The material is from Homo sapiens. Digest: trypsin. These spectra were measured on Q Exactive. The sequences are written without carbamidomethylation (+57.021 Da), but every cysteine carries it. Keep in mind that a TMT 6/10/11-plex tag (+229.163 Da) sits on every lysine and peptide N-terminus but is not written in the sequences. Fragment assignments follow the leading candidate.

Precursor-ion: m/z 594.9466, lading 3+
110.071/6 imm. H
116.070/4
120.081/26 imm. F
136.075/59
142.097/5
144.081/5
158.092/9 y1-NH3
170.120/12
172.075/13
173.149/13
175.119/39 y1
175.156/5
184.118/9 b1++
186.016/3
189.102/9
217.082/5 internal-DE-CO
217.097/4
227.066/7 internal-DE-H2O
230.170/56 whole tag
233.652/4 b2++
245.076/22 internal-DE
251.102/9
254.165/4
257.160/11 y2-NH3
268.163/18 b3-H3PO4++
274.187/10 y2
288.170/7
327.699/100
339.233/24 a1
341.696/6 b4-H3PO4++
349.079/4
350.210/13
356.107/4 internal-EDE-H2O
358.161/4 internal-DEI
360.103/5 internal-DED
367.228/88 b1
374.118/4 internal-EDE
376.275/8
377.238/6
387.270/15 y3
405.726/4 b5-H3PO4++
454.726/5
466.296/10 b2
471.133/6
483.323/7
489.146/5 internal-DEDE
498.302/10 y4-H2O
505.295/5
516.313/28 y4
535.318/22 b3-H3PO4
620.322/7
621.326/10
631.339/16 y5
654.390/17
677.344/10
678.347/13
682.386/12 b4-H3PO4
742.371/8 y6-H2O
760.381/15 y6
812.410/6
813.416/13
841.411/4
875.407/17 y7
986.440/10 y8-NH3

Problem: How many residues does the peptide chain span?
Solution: Length: 12 residues.

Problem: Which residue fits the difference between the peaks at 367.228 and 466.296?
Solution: Difference 99.068, in line with valine (V) (residue mass 99.068).

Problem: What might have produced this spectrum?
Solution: HVS(ph)FQDEDEIVR
Confidence: confident

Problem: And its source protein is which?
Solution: Sprouty-related, EVH1 domain-containing protein 1 (SPRED1, Q7Z699), residues 236 to 247.

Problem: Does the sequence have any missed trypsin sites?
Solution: None were missed.

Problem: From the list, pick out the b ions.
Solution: b1 and b2.